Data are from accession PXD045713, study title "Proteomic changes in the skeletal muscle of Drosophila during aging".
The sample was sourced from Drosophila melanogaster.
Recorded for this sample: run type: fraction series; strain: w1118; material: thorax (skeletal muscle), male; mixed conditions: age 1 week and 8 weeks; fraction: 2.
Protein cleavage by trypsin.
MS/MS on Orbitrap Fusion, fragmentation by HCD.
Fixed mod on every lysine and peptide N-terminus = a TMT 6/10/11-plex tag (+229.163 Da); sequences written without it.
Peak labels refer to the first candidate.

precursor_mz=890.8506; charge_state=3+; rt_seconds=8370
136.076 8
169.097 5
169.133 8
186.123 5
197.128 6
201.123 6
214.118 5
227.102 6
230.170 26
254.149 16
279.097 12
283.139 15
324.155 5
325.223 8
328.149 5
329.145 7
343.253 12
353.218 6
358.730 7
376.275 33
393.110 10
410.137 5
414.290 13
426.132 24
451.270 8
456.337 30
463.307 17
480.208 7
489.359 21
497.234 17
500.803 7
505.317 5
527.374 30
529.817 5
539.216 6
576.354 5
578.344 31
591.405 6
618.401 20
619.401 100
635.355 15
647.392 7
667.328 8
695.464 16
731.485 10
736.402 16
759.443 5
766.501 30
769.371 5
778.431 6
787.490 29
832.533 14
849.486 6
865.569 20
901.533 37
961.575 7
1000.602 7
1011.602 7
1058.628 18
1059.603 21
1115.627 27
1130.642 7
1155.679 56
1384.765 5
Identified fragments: y1 = 376.275 | y2 = 489.359 | y3 = 618.401 | y4 = 731.485 | y5 = 832.533 | y6 = 961.575 | y7 = 1058.628 | y7^2 = 529.817 | y8 = 1155.679 | y8^2 = 578.344 | b1 = 343.253 | b2 = 456.337 | b3 = 619.401 | b5 = 787.490 | b6 = 901.533 | b7 = 1000.602 | b8 = 1115.627 | b11-18 = 1384.765 | a3 = 591.405 | int. PA = 169.097 | int. NV-28 = 186.123 | int. LS = 201.123 | int. NV = 214.118 | int. PE = 227.102 | int. PAN = 283.139 | int. PPE = 324.155 | int. PET = 328.149 | int. NVD = 329.145 | int. PANVD = 497.234 | int. PPETLE = 667.328 | Imm-Y = 136.076 | intact tag = 230.170
Hits:
1. LLYPANVDLSSLPPETLELK (high)
Molecular formula: C118[13C]8H206N24[15N]2O36
Theoretical neutral mass: 2669.5297 Da
Bond coverage: 15 of 19
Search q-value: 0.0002
Observed mass: 2669.530 Da
Residues the ladder does not order: P4-A5, L9-L12